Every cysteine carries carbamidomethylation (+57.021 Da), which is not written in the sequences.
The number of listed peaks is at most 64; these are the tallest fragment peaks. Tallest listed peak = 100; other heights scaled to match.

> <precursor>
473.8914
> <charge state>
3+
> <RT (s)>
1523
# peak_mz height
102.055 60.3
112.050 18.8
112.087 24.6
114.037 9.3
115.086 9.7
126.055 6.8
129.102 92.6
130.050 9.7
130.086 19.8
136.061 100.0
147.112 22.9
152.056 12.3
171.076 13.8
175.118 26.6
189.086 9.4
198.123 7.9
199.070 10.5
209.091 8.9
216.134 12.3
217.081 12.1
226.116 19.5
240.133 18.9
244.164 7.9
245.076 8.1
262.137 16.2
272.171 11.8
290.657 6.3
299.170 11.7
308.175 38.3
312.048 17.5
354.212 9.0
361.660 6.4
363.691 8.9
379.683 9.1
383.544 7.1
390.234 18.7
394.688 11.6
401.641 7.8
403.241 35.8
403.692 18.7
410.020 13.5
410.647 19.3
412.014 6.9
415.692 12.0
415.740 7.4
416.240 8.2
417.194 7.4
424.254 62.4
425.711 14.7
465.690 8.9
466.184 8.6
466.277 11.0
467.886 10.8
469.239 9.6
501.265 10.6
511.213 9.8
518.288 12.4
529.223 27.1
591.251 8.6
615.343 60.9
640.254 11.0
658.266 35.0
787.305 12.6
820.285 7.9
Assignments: 147.112 (y1), 262.137 (y2), 390.234 (y3), 518.288 (y4), 615.343 (y5), 308.175 (y5^2), 217.081 (b2), 129.102 (y1-18), 130.086 (y1-17), 501.265 (y4-17), 299.170 (y5-18^2), 363.691 (y6-18^2), 199.070 (b2-18), 529.223 (b5-18), 658.266 (b6-18), 787.305 (b7-18), 102.055 (a1), 189.086 (a2), 467.886 (precursor-18^3), 354.212 (int PQK), 469.239 (int PQKD)
First choice: ESSKDEEPQKDK [near certain, 99%]
Mods: none
Intensity explained: 43%
Bonds covered: 6 of 11
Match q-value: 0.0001
Neutral mass: 1418.652 Da

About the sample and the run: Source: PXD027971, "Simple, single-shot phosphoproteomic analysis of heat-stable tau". Species in the dataset: Macaca mulatta and Rattus norvegicus. Protein cleavage by trypsin. Instrument: Q Exactive.